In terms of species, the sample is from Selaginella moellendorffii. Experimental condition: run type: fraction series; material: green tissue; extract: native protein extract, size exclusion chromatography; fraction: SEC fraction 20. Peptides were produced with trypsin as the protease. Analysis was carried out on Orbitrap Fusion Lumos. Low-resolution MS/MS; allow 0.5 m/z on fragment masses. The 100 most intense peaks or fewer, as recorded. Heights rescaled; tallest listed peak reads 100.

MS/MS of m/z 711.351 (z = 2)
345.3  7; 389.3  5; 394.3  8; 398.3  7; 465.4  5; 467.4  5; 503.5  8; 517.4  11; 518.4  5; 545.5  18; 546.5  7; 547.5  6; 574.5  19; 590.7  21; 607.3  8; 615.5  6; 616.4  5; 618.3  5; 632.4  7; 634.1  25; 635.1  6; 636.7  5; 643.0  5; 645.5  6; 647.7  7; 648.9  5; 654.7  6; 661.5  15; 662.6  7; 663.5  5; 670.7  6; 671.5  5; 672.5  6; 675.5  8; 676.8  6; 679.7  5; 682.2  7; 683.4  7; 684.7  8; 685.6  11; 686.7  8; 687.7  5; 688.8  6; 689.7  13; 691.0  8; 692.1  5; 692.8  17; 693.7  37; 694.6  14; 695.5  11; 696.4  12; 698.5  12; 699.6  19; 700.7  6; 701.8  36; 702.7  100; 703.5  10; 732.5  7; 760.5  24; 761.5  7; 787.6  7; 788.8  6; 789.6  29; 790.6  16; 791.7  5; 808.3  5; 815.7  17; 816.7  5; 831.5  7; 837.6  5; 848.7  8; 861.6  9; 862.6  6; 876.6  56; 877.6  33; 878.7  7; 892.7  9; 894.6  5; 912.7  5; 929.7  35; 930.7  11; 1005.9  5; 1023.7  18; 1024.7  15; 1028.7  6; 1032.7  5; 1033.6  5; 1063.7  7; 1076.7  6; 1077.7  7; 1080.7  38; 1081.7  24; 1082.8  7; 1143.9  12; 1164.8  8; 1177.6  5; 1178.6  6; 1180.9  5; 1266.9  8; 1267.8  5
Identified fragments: 389.3: y3; 503.5: y4; 574.5: y5; 815.7: y7; 929.7: y8; 1028.7: y9; 1143.9: y10; 394.3: b3; 1033.6: b9; 912.7: y8-NH3; 831.5: b7-NH3; 816.7: y7 13C; 930.7: y8 13C
Best candidate: YDDVNLQANLEK (prob. 99%)
PTMs: none; Molecular formula: C61H96N16O23; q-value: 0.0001; Observed mass: 1420.687 Da